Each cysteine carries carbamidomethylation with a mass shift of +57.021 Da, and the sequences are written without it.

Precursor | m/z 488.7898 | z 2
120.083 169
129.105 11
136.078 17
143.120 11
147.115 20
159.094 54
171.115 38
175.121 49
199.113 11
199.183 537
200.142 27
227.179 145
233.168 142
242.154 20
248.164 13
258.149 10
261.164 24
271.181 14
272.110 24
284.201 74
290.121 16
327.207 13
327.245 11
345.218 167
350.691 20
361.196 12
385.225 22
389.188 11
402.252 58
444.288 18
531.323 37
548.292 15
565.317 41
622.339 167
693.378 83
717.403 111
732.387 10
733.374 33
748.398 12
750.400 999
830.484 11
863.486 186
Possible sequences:
* ILGAGYGGLR (0.99)
Calculated mass: 975.5502 Da
Mass error: +15.2 ppm
Share of listed intensity explained: 72%
Bond coverage: 7 of 9
Precursor neutral mass: 975.565 Da
Fragment annotation:
imm Y: 136.08
internal LG-28: 143.12
internal LG: 171.12
y1: 175.12
a2: 199.18
b2: 227.18
internal LGA: 242.15
y2-17: 271.18
b3: 284.20
y4-17: 385.23
y4: 402.25
y5-17: 548.29
y5: 565.32
y6: 622.34
y7: 693.38
y8-17: 733.37
y8: 750.40
y9: 863.49

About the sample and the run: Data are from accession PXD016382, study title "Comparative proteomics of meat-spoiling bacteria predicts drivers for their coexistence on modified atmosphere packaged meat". Recorded for this sample: material: bacterial cells; medium: meat simulation medium; time: exponential growth phase. Cleaved with trypsin. Recorded with HCD fragmentation (instrument: Q Exactive HF-X).